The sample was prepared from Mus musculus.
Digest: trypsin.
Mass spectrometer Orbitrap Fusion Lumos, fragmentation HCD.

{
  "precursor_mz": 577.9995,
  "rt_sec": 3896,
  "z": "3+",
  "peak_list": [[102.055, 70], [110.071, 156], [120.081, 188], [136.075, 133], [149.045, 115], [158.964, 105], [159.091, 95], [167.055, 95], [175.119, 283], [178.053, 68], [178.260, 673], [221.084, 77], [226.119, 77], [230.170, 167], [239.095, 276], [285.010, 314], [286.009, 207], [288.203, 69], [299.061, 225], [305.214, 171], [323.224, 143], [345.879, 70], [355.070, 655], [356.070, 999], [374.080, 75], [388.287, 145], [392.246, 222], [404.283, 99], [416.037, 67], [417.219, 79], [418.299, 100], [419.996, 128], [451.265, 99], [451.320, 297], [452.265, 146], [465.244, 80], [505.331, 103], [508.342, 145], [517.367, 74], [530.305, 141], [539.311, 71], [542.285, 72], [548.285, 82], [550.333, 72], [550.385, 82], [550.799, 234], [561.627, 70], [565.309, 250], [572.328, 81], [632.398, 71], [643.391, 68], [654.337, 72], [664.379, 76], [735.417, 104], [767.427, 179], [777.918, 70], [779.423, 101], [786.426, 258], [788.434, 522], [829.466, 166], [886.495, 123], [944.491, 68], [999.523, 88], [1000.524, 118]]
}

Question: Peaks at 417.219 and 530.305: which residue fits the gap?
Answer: Measured gap 113.086 versus residue mass 113.084: a match to leucine or isoleucine (L/I).

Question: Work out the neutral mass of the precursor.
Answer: Subtract 1.00728 from the m/z and multiply the result by 3: 1730.977 Da.

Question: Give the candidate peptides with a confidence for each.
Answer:
* (tmtpro)-VLDRDWLLQNR, near certain

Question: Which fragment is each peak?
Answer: {"Imm-W": 159.091, "y1": 175.119, "cleaved tag": 305.214, "b1": 404.283, "y3": 417.219, "b5(2+)": 452.265, "b2": 517.367, "y4": 530.305, "y8-NH3(2+)": 542.285, "y8(2+)": 550.799, "precursor-NH3(3+)": 572.328, "b3": 632.398, "y5": 643.391, "y6": 829.466, "b5-NH3": 886.495, "y7": 944.491}